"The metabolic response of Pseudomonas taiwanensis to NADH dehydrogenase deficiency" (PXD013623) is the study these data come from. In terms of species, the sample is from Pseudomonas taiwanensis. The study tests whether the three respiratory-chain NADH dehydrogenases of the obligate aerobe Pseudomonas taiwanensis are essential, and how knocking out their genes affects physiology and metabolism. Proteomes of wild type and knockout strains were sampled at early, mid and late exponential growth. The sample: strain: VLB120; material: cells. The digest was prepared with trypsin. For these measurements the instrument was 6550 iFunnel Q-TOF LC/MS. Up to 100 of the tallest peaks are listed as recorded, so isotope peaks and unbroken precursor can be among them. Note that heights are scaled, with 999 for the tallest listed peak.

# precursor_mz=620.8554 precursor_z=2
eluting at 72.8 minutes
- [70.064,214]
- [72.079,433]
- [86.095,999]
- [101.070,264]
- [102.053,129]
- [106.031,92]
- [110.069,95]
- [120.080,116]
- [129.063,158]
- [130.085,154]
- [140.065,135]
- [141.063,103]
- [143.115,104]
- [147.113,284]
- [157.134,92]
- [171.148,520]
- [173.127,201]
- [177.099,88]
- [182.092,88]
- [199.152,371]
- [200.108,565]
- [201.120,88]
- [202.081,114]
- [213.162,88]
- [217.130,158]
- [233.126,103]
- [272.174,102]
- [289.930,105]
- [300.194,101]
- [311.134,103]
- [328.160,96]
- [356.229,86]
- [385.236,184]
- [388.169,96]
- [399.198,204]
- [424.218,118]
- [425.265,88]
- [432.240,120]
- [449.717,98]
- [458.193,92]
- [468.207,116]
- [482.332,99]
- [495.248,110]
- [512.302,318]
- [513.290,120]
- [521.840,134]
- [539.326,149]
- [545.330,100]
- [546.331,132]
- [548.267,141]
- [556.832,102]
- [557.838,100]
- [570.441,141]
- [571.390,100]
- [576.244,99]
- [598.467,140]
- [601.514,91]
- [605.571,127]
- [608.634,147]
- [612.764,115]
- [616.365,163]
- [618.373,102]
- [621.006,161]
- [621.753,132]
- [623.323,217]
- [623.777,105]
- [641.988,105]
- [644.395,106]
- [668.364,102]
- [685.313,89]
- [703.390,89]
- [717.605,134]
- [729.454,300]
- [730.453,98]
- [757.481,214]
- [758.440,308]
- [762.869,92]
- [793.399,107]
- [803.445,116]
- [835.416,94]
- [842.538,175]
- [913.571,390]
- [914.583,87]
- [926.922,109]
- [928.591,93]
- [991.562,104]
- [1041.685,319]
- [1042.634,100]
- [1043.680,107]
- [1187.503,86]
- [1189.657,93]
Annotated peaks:
y1 +K 147.113
y4 +LDG 432.240
y5 +L 545.330
y6 +A 616.365
y7 +L 729.454
y8 +L 842.538
y9 +A 913.571
y11²⁺ +AQ 556.832
b4 328.160
b5 +A 399.198
y1-NH3 130.085
y7-H2O²⁺ 356.229
b3-H2O 182.092
b4-NH3 311.134
b6-NH3 495.248
a2 101.070
imm. L/I 86.095
y7 M+1 730.453
Likeliest peptide: GAAQALLALLDGK, probability 0.90
Mods: none | Molecular formula: C55H97N15O17 | Error: -18.1 ppm | Cleavages seen: 8 of 12 | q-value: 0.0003 | Stretches of unproven order: G1-A2, A3-Q4, L10-G12